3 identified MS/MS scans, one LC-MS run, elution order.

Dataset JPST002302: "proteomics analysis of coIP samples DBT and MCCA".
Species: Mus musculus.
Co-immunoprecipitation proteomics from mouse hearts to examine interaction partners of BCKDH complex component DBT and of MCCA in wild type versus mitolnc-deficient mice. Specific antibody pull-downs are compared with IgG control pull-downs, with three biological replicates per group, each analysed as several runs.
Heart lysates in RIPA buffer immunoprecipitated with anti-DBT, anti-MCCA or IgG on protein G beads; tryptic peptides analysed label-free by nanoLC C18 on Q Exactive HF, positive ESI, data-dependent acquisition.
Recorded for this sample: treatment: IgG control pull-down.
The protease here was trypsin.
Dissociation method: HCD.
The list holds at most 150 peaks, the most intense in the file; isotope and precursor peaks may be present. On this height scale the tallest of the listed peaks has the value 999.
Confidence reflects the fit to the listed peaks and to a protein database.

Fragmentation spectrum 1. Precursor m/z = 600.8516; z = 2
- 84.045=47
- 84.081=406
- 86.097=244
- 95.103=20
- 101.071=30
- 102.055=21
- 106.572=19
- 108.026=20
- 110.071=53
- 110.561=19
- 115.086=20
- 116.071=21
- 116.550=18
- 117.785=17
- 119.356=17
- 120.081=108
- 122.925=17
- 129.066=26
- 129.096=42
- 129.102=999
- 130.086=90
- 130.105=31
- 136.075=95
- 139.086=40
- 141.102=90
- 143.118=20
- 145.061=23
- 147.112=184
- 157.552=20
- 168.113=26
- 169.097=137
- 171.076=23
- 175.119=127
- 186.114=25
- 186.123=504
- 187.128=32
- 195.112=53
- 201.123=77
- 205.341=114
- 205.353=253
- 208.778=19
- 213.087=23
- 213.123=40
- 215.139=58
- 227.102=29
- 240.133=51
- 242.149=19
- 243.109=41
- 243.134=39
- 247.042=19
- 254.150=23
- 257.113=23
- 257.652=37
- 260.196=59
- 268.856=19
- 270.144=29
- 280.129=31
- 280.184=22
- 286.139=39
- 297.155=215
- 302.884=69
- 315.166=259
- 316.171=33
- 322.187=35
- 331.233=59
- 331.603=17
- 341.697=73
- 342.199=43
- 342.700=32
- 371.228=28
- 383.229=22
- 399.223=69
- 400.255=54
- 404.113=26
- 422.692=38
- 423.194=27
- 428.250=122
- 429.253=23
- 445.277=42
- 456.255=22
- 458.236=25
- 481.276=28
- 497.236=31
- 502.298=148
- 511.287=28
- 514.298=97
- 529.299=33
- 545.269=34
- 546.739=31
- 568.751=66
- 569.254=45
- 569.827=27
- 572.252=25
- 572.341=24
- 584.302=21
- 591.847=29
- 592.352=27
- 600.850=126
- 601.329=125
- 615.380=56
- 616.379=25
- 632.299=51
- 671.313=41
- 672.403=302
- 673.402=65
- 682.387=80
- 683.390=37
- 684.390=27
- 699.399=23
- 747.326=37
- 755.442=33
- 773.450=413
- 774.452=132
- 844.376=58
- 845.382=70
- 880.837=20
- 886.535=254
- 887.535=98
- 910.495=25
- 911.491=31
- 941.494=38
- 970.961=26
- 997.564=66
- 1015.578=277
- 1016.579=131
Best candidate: GKELTGLGNALK
Match confidence: secure, 99%
Other possibilities: none in contention
Assignments: 84.045 (E-H2O immonium), 84.081 (K-NH3 immonium), 86.097 (L/I immonium), 102.055 (E immonium), 129.102 (y1-H2O), 130.086 (y1-NH3), 130.105 (y1-H2O isotope), 147.112 (y1), 168.113 (b2-H2O), 169.097 (b2-NH3), 186.123 (b2), 187.128 (b2 isotope), 215.139 (int LT), 243.109 (int GNA), 243.134 (int EL), 260.196 (y2), 297.155 (b3-H2O), 315.166 (b3), 316.171 (b3 isotope), 331.233 (y3), 371.228 (int KEL), 400.255 (a4), 428.250 (b4), 429.253 (b4 isotope), 445.277 (y4), 502.298 (y5), 511.287 (b5-H2O), 529.299 (b5), 572.341 (y11++), 591.847 (prec-H2O++), 592.352 (prec-H2O++ isotope), 600.850 (prec++), 615.380 (y6), 616.379 (y6 isotope), 672.403 (y7), 673.402 (y7 isotope), 699.399 (b7), 755.442 (y8-H2O), 773.450 (y8), 774.452 (y8 isotope), 886.535 (y9), 887.535 (y9 isotope), 997.564 (y10-H2O), 1015.578 (y10), 1016.579 (y10 isotope)

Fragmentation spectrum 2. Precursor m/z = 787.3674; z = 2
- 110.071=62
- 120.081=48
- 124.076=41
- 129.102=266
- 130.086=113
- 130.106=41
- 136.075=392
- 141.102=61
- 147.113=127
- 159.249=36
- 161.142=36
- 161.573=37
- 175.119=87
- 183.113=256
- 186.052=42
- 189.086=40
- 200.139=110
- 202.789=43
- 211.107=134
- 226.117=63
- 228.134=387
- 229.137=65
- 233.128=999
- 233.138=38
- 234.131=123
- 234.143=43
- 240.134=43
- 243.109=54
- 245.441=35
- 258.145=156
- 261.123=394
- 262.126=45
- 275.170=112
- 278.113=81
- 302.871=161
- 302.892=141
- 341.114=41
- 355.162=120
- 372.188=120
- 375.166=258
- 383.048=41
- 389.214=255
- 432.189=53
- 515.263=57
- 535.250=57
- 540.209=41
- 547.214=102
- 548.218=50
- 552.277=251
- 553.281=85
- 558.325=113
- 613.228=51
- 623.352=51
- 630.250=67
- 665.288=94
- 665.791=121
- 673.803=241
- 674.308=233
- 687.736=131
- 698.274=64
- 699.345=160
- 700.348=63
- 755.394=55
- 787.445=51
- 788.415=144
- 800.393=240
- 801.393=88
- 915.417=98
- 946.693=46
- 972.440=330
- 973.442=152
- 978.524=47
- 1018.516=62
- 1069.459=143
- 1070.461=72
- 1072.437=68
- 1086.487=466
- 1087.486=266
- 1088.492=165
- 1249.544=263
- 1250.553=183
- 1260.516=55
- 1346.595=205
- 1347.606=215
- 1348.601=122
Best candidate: INPYNGDTFYNQK
Match confidence: secure, 99%
Other possibilities: none in contention
Assignments: 120.081 (F immonium), 129.102 (y1-H2O), 130.086 (y1-NH3), 130.106 (y1-H2O isotope), 136.075 (Y immonium), 147.113 (y1), 200.139 (a2), 211.107 (b2-NH3), 228.134 (b2), 229.137 (b2 isotope), 233.128 (int PY-CO), 234.131 (int PY-CO isotope), 243.109 (int NQ), 258.145 (y2-NH3), 261.123 (int PY), 262.126 (int PY isotope), 275.170 (y2), 278.113 (int YN), 372.188 (y3-NH3), 375.166 (int NPY), 389.214 (y3), 432.189 (int PYNG), 535.250 (y4-NH3), 547.214 (int PYNGD), 548.218 (int PYNGD isotope), 552.277 (y4), 553.281 (y4 isotope), 665.288 (y11-NH3++), 665.791 (y11-NH3++ isotope), 673.803 (y11++), 674.308 (y11++ isotope), 699.345 (y5), 700.348 (y5 isotope), 800.393 (y6), 801.393 (y6 isotope), 915.417 (y7), 972.440 (y8), 973.442 (y8 isotope), 1069.459 (y9-NH3), 1070.461 (y9-NH3 isotope), 1086.487 (y9), 1087.486 (y9 isotope), 1088.492 (y9 2nd isotope), 1249.544 (y10), 1250.553 (y10 isotope), 1346.595 (y11), 1347.606 (y11 isotope), 1348.601 (y11 2nd isotope)

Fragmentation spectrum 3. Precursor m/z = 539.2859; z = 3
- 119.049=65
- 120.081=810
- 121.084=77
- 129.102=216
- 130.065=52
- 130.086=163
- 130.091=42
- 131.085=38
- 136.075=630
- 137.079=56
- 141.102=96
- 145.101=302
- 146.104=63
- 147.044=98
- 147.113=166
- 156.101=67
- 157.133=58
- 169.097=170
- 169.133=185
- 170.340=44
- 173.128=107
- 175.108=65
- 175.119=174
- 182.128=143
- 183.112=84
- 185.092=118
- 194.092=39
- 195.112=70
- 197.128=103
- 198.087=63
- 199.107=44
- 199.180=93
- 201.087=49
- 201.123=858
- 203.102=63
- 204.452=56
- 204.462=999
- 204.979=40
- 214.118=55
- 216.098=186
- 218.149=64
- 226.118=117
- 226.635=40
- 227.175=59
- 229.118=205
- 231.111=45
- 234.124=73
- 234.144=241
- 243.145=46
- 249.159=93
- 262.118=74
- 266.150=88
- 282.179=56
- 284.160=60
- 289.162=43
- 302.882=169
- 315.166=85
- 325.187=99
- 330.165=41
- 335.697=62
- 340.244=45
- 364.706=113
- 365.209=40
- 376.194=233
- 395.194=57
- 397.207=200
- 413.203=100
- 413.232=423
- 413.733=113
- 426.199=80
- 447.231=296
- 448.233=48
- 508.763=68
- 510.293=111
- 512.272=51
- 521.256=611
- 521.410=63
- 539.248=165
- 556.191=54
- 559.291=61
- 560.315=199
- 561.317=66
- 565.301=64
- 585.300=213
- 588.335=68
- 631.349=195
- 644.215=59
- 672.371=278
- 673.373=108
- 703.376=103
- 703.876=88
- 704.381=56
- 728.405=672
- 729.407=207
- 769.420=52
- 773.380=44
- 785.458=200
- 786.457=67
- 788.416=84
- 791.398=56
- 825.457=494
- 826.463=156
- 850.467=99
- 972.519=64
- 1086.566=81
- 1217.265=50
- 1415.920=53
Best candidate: DITTVNFPPALASGGR
Match confidence: secure, 99%
Other possibilities: none in contention
Assignments: 120.081 (F immonium), 121.084 (F immonium isotope), 175.119 (y1), 198.087 (int ASG-H2O), 201.123 (a2), 216.098 (int ASG), 229.118 (b2), 266.150 (int PPA), 282.179 (int PAL), 289.162 (y3), 315.166 (int TVN), 330.165 (b3), 364.706 (y8++), 365.209 (y8++ isotope), 376.194 (y4), 413.203 (b4-H2O), 413.232 (y9++), 413.733 (y9++ isotope), 447.231 (y5), 448.233 (y5 isotope), 512.272 (b5-H2O), 560.315 (y6), 561.317 (y6 isotope), 631.349 (y7), 728.405 (y8), 729.407 (y8 isotope), 773.380 (b7-H2O), 791.398 (b7), 825.457 (y9), 826.463 (y9 isotope), 972.519 (y10), 1086.566 (y11)